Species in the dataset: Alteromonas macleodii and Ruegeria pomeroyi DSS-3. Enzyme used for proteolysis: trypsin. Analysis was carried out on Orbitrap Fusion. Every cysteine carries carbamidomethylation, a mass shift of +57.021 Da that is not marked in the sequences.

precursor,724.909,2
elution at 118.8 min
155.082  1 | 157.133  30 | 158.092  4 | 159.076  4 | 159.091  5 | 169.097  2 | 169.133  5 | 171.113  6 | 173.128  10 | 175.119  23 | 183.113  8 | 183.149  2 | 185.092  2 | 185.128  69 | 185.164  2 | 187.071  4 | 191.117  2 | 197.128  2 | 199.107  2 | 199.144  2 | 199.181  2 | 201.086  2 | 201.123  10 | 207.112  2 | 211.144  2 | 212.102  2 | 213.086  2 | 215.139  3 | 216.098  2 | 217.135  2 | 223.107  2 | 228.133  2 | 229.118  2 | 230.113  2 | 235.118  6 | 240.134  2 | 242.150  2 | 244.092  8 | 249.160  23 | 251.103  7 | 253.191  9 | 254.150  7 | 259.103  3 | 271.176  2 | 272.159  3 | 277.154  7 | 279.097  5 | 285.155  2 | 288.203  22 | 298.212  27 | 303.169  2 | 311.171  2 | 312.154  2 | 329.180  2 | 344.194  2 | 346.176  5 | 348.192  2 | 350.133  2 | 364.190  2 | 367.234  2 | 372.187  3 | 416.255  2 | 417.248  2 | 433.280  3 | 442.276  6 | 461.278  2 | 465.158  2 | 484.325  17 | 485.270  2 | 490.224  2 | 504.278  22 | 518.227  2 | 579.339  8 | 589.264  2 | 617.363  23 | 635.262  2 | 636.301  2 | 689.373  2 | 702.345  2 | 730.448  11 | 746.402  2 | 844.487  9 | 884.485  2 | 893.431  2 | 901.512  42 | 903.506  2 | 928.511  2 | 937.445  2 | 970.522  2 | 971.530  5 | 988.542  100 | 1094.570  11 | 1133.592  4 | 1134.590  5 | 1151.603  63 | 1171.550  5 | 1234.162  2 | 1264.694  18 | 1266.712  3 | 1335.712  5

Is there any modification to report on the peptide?
None.

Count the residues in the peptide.
It has 13 residues.

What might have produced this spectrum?
LALYSGNLLSELR
Est. probability: 0.99

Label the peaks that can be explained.
157.133 (a2), 158.092 (y1-NH3), 173.128 (int LS-CO), 175.119 (y1), 183.113 (int LS-H2O), 185.128 (b2), 201.123 (int LS), 223.107 (int YS-CO), 228.133 (int NL), 249.160 (int LY-CO), 251.103 (int YS), 259.103 (int SGN), 271.176 (y2-NH3), 277.154 (int LY), 285.155 (int GNL), 288.203 (y2), 298.212 (b3), 348.192 (int ALY), 372.187 (int SGNL), 417.248 (y3), 433.280 (a4), 461.278 (b4), 504.278 (y4), 617.363 (y5), 702.345 (b7-NH3), 730.448 (y6), 844.487 (y7), 884.485 (y8-NH3), 901.512 (y8), 928.511 (b9-NH3), 970.522 (y9-H2O), 971.530 (y9-NH3), 988.542 (y9), 1133.592 (y10-H2O), 1134.590 (y10-NH3), 1151.603 (y10), 1264.694 (y11), 1335.712 (y12)

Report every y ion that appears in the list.
y1, y2, y3, y4, y5, y6, y7, y8, y9, y10, y11 and y12.